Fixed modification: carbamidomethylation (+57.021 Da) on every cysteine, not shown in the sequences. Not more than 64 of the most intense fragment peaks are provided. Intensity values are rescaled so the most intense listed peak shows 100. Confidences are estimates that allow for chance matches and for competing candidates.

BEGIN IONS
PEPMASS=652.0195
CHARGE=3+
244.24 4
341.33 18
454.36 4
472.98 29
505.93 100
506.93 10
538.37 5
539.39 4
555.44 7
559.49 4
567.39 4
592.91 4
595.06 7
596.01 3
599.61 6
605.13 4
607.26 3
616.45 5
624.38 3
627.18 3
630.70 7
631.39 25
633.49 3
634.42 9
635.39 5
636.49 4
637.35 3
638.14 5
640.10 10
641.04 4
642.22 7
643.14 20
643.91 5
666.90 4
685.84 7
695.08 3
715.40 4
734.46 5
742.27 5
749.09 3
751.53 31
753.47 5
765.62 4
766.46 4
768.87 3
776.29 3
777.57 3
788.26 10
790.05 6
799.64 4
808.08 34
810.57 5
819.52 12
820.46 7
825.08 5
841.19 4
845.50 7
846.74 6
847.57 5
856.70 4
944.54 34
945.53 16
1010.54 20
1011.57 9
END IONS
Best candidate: LTHPEPGLVPFIDIYSR
P(correct): 0.99
Share of listed intensity explained: 45% | Backbone bonds with an ion: 6 of 16 | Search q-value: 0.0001 | Protein match: ADP-ribosylglycohydrolase (A0A8W8IKV6) | Position in protein: 325-341 | Residues the ladder does not order: L1-P4, E5-P6, G7-L8, P10-D13, Y15-R17
Fragment assignments: 505.93 [y8++], 944.54 [b9], 472.98 [b9++], 631.39 [y11-H2O++], 1010.54 [y8], 945.53 [b9 isotope], 640.10 [y11++], 1011.57 [y8 isotope], 845.50 [b8], 555.44 [y9++], 753.47 [y13++], 538.37 [y4], 765.62 [b14++]

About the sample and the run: Material from Magallana gigas was analysed. Conditions of this sample: material: gill mitochondria; extract: phosphoprotein-enriched mitochondrial proteins. For digestion, trypsin was used. Fragment tolerance: 0.5 m/z.